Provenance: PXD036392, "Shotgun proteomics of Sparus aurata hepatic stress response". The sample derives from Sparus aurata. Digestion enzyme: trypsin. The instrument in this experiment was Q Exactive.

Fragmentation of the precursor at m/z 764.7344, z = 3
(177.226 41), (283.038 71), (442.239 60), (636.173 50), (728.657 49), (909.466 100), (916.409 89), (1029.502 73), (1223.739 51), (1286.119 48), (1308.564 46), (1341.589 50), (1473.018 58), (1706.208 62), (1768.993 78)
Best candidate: AQSHYDTLIIQLPTYVSTNK
Estimated confidence: possible, 60%
Runners-up: none of these (possible, 40%)
Matched peaks: 909.466 y8, 916.409 b8, 1029.502 b9